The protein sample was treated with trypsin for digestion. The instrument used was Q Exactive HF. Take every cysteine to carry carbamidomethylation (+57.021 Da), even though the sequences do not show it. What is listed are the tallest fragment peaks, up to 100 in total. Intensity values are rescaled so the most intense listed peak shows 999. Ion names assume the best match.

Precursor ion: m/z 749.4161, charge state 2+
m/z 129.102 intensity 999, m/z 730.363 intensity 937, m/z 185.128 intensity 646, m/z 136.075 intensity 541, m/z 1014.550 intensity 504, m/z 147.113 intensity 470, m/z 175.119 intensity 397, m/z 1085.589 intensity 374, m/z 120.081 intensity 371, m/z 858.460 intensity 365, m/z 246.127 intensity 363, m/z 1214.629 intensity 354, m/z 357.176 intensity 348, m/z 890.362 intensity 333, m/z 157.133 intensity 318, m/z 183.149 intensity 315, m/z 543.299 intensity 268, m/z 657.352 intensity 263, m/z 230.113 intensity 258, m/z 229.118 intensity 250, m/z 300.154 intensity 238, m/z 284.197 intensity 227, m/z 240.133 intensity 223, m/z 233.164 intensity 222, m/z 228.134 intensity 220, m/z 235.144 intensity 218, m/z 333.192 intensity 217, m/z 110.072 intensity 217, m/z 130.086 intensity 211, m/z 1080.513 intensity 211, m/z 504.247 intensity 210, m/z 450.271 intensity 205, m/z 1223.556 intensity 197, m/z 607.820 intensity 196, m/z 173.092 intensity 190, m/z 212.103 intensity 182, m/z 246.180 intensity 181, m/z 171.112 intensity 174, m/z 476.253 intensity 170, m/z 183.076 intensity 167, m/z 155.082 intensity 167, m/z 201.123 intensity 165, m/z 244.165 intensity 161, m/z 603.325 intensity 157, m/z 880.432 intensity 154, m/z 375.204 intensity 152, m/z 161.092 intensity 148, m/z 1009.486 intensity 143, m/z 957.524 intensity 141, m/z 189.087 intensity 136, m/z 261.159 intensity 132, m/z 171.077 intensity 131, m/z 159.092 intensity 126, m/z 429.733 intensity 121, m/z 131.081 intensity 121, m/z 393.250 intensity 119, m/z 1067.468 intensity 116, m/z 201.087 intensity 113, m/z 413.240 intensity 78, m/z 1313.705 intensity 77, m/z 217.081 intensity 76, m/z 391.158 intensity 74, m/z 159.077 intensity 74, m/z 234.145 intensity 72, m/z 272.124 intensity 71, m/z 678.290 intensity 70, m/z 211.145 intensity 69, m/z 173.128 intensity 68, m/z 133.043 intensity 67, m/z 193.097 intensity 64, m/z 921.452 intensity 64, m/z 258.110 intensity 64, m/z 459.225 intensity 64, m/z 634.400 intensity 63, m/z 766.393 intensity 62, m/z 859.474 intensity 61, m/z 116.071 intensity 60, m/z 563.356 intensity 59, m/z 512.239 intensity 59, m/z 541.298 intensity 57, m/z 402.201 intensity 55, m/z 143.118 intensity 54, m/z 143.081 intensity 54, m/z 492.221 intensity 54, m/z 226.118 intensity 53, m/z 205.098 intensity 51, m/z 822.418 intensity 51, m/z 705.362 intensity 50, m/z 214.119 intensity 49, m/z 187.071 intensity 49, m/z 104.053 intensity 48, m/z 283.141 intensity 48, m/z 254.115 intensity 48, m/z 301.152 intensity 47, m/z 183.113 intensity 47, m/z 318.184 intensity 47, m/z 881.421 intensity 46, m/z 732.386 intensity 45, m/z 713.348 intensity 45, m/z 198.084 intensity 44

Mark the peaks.
immonium C(cam) 133.043 | a2 157.133 | y1 175.119 | b2 185.128 | int AGV 228.134 | int EAG 258.110 | b3 284.197 | int VEA 300.154 | y7-NH3(2+) 357.176 | b4 413.240 | y8(2+) 429.733 | b6 541.298 | y11(2+) 543.299 | y12(2+) 607.820 | y13(2+) 657.352 | y7 730.363 | y8 858.460 | y9 957.524 | y10 1014.550 | y11 1085.589 | y12 1214.629 | y13 1313.705

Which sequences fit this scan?
ALVEAGVKPCGLGAR (high, 99%)

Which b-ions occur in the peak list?
b2, b3, b4 and b6.

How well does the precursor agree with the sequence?
The mass error is +2.9 ppm, as the calculated m/z is 749.4139.

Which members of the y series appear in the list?
y1, y7, y8, y9, y10, y11, y12 and y13.